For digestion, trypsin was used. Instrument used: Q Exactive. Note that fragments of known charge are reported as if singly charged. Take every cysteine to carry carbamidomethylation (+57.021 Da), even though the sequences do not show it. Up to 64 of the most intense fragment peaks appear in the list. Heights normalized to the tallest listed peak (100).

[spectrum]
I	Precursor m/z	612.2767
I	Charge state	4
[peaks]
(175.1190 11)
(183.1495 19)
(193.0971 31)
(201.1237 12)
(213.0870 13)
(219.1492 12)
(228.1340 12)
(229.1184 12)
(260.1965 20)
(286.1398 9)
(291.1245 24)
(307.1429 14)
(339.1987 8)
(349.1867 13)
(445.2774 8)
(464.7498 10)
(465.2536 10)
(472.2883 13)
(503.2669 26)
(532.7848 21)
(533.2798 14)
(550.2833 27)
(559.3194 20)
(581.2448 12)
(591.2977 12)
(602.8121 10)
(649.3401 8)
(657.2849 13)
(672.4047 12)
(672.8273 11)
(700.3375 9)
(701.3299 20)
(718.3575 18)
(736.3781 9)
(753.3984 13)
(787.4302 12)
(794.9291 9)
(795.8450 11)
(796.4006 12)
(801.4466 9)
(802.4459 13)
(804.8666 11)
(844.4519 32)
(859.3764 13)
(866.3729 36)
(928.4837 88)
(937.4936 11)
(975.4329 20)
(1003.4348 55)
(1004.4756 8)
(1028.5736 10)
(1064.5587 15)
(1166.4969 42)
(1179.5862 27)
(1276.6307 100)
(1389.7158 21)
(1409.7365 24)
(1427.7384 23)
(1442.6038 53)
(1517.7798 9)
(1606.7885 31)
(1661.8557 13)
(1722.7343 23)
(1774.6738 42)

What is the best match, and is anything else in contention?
{"RGHDDLGDHYFECGDLNNALK": "confident, 99%"}

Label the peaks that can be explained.
b9 1003.4348 | b12 1442.6038 | b15 1774.6738 | b10 1166.4969 | b8 866.3729 | y8 844.4519 | b5^2+ 291.1245 | y2 260.1965 | y5 559.3194 | a9 975.4329 | b11^2+ 657.2849 | y6 672.4047 | y7 787.4302 | b5 581.2448 | DLG internal 286.1398 | y9 1004.4756 | y4 445.2774

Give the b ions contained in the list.
b5, b8, b9, b10, b11, b12 and b15.